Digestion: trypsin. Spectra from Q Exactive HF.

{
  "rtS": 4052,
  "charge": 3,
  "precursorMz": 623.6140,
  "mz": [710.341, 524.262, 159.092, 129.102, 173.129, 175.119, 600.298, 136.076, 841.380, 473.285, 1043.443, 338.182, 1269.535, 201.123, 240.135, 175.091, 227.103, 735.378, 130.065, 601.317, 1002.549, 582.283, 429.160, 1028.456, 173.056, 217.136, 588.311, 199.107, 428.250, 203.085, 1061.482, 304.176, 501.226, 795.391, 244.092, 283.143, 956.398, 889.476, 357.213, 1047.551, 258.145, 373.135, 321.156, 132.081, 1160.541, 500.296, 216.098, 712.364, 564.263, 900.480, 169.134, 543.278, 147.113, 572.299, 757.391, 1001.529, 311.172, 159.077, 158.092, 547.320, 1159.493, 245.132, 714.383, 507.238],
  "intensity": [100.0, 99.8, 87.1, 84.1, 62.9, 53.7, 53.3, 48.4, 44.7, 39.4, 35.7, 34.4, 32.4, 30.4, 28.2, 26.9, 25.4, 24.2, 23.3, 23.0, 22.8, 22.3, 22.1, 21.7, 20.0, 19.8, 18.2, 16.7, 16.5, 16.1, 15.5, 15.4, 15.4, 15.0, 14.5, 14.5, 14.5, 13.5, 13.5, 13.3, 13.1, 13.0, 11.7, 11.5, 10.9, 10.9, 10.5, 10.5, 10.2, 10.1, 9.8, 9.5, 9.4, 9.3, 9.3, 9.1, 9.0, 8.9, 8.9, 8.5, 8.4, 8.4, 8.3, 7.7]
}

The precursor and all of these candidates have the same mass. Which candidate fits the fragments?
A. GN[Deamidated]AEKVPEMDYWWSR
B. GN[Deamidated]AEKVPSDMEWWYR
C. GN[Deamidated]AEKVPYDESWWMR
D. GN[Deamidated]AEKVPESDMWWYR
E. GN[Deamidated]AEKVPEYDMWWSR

Candidate D.

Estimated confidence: 0.98
Marked peaks: 175.119 is y1 +R | 338.182 is y2 +Y | 524.262 is y3 +W | 710.341 is y4 +W | 841.380 is y5 +M | 1043.443 is y7 +SD | 1269.535 is y9 +PE | 173.056 is b2 +GN[Deamidated] | 244.092 is b3 +A | 373.135 is b4 +E | 501.226 is b5 +K | 600.298 is b6 +V | 1028.456 is b10 | 1159.493 is b11 +M | 158.092 is y1-NH3 | 321.156 is y2-NH3 | 507.238 is y3-NH3 | 582.283 is b6-H2O | 216.098 is a3 | 199.107 is int PE-CO | 227.103 is int PE | 240.135 is int EK-H2O | 258.145 is int EK | 357.213 is int EKV | 428.250 is int AEKV | 429.160 is int PESD | 136.076 is imm. Y | 159.092 is imm. W